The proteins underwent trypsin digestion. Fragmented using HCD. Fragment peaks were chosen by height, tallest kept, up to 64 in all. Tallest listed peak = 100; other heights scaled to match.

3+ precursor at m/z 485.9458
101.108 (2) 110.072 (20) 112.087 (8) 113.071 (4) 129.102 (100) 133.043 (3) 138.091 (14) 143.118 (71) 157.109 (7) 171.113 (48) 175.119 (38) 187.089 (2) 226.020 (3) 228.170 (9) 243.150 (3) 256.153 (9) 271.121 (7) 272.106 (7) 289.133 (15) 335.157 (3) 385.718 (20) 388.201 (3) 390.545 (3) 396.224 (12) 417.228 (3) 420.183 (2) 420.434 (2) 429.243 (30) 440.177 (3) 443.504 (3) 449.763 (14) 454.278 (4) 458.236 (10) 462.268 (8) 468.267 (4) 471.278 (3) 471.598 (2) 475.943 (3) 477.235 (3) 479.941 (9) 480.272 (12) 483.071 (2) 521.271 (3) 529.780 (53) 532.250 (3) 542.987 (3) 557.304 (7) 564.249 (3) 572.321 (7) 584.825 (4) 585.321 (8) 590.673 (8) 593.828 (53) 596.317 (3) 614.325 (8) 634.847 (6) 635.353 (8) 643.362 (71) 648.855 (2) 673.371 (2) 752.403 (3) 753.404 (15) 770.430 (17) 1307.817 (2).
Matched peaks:
175.119,y1
243.150,y4²⁺
572.321,y5
673.371,y6
770.430,y7
385.718,y7²⁺
449.763,y8²⁺
529.780,y9²⁺
593.828,y10²⁺
643.362,y11²⁺
429.243,y11³⁺
462.268,y12³⁺
171.113,b2
157.109,y1-H2O
468.267,y4-NH3
753.404,y7-NH3
521.271,y9-NH3²⁺
584.825,y10-H2O²⁺
634.847,y11-NH3²⁺
143.118,a2
479.941,precursor-H2O³⁺
480.272,precursor-NH3³⁺
228.170,internal VK
289.133,internal KC[Carbamidomethyl]
388.201,internal VKC[Carbamidomethyl]
417.228,internal KC[Carbamidomethyl]K
596.317,internal PTSPGR
101.108,imm. K
112.087,imm. R-NH3
133.043,imm. C(cam)
635.353,y11-NH3²⁺ M+1
ID: AVVKC[Carbamidomethyl]KPTSPGRR, 99%
Error: +1.1 ppm
Matched intensity: 67%
Bonds covered: 10 of 12
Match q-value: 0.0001
Measured neutral mass: 1454.816 Da